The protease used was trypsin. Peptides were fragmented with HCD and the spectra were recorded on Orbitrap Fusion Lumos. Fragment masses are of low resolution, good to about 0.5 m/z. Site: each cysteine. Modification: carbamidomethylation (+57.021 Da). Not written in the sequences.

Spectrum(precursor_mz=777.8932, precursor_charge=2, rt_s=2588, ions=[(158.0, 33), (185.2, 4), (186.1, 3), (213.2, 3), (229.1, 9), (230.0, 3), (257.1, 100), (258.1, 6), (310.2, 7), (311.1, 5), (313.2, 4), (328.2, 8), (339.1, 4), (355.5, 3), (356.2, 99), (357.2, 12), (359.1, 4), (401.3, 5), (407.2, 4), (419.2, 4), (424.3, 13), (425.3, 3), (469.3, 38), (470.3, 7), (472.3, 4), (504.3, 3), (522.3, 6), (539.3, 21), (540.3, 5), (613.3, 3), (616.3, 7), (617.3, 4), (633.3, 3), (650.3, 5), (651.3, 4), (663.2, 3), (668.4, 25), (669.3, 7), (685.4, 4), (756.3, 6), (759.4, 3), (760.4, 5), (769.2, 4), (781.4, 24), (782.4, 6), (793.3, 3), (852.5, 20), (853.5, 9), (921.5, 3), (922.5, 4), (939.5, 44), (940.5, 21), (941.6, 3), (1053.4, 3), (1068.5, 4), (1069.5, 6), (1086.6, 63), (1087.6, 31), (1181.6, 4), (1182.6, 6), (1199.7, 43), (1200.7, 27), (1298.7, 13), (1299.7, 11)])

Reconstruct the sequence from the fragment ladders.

The precursor m/z of 777.8932 at charge 2+ translates to a neutral mass of 1553.772 Da.

Stepping through the y ions from the C-terminus, beginning from water plus a proton (19.018):
y2 310.2: +291.2 = maybe C(+57.02) + M, or K/Q + Y; order not shown
y3 424.3: +114.1 = N
y4 539.3: +115.0 = D
y5 668.4: +129.1 = E
y6 781.4: +113.0 = L/I
y7 852.5: +71.1 = A
y8 939.5: +87.0 = S
y9 1086.6: +147.1 = F
y10 1199.7: +113.1 = L/I
y11 1298.7: +99.0 = V
The whole peptide (MH+) lies 256.1 above the last y ion, matching perhaps K/Q + K/Q

b series read N-terminus first; origin at a proton (1.007):
b(n) 158.0: +157.0 = unidentified residues
b(n) 257.1: +99.1 = V
b(n) 356.2: +99.1 = V
b(n) 469.3: +113.1 = L/I
b(n) 616.3: +147.0 = F

That gives {157.0}VVLFSALEDN{291.2}; these steps do not settle the rest. Read L as L or I.

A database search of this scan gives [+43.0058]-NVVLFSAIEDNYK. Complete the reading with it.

- [+43.0058]-N: calculated 157.049, observed 157.0
- YK: calculated 291.158, observed 291.2
The whole peptide comes to 1553.773 Da, against 1553.772 measured.

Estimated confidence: highly likely, 90%
Assignments:
b1 158.0
a2 229.1
b2 257.1
y2 310.2
a3 328.2
b3-NH3 339.1
b3 356.2
b3 iso1 357.2
y3-NH3 407.2
y3 424.3
y3 iso1 425.3
b4 469.3
y4-NH3 522.3
y4 539.3
y4 iso1 540.3
b5 616.3
y5-H2O 650.3
y5 668.4
y5 iso1 669.3
b6-H2O 685.4
y6 781.4
y6 iso1 782.4
y7 852.5
y7 iso1 853.5
y8-H2O 921.5
y8-NH3 922.5
y8 939.5
y8 iso1 940.5
y9-H2O 1068.5
y9-NH3 1069.5
y9 1086.6
y9 iso1 1087.6
y10-H2O 1181.6
y10-NH3 1182.6
y10 1199.7
y10 iso1 1200.7
y11 1298.7
y11 iso1 1299.7